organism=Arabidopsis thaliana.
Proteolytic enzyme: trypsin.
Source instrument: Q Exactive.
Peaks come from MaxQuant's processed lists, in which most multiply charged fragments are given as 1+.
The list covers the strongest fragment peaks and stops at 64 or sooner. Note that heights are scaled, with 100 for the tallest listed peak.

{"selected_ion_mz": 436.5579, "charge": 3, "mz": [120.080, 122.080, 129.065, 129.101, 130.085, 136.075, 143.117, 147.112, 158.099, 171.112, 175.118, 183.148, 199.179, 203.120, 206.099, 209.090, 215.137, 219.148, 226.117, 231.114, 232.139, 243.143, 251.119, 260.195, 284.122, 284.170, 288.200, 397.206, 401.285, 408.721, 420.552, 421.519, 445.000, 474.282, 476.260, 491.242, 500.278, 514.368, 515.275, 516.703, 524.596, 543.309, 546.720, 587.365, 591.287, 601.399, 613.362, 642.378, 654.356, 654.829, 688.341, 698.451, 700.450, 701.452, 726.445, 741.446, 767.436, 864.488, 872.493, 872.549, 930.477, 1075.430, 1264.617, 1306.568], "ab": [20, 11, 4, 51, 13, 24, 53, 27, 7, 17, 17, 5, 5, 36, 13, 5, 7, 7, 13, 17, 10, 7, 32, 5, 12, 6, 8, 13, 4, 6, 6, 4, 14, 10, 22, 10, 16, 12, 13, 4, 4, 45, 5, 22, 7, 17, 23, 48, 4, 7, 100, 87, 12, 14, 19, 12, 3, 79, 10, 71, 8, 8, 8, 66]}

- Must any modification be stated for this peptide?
  No reportable modification.

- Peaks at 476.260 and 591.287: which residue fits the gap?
  The gap amounts to 115.027; the matching residue is aspartate (D) at residue mass 115.027.

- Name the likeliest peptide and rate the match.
  1) MFVNKPDGMIR, 99%

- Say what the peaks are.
  120.080: imm F
175.118: y1
251.119: a2
288.200: y2
408.721: y7 2+
476.260: y4
515.275: y9 2+
591.287: y5
688.341: y6
930.477: y8

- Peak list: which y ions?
  y1, y2, y4, y5, y6, y7, y8 and y9.

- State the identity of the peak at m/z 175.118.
  The peak at m/z 175.118 is y1: the last residue (R), charge 1+.

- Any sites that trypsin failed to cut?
  None.